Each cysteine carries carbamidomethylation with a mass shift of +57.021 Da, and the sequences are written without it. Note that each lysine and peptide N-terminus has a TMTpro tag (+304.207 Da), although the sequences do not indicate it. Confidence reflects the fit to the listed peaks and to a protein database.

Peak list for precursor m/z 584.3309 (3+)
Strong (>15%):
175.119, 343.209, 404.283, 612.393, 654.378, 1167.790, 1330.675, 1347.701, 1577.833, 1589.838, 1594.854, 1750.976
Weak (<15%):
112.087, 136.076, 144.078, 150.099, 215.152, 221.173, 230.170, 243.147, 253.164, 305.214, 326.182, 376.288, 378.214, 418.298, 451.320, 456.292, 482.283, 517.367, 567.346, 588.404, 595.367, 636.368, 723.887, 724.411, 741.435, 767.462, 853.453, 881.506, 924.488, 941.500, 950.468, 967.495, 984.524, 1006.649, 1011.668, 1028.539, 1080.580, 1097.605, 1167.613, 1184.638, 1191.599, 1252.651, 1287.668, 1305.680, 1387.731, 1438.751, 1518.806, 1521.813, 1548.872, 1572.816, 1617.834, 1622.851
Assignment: VYSLNEELRPAR
Certainty: 99%
Runners-up: -
Monoisotopic mass: 1749.9698 Da | Mass error: +0.6 ppm | Protein: Complement C5 (C5, A0A9F5J254) | Residues: 147-158 | Taxon: Python bivittatus | Precursor neutral mass: 1749.971 Da | Order not fixed by the main ion series: L8-R9, P10-A11
Fragment assignments: immonium R-NH3 112.087, immonium Y 136.076, y1 175.119, tag ion 305.214, y3-NH3 326.182, y3 343.209, a1 376.288, b1 404.283, y4-NH3 482.283, b2 567.346, y5-NH3 595.367, y5 612.393, b3-H2O 636.368, b3 654.378, y6-NH3 724.411, y6 741.435, b4 767.462, y7-NH3 853.453, b5 881.506, y8-NH3 967.495, y8 984.524, y9-NH3 1080.580, y9 1097.605, y10-NH3 1167.613, y10 1184.638, y11-NH3 1330.675, y11 1347.701, precursor 1750.976

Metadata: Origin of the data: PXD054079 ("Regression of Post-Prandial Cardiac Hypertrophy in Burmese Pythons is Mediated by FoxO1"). The material is from Python bivittatus. The sample: material: heart ventricle tissue; mixed: pooled feeding timepoints (TMT multiplex). Proteins were proteolysed with trypsin. The data come from Q Exactive HF-X. Fragment m/z values are singly charged equivalents where a charge could be assigned, and as recorded otherwise.